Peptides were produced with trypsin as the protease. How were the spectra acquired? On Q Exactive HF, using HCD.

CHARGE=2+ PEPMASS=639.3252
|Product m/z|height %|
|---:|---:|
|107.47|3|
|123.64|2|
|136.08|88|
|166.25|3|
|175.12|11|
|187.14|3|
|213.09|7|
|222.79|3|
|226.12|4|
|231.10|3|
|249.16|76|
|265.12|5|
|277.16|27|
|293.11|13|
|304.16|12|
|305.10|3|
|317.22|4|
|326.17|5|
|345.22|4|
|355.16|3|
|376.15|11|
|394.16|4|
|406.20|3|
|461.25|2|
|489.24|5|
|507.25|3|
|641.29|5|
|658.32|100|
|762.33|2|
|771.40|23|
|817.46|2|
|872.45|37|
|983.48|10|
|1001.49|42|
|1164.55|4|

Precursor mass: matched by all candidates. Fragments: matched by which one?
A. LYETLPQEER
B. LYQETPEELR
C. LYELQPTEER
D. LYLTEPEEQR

A

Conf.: 0.99
Matched peaks: 136.08 (imm. Y), 175.12 (y1), 213.09 (internal-ET-H2O), 226.12 (internal-PQ), 231.10 (internal-ET), 249.16 (a2), 265.12 (internal-YE-CO), 277.16 (b2), 293.11 (internal-YE), 304.16 (y2), 355.16 (internal-PQE), 376.15 (internal-YET-H2O), 394.16 (internal-YET), 406.20 (b3), 489.24 (b4-H2O), 507.25 (b4), 641.29 (y5-NH3), 658.32 (y5), 771.40 (y6), 872.45 (y7), 983.48 (y8-H2O), 1001.49 (y8), 1164.55 (y9)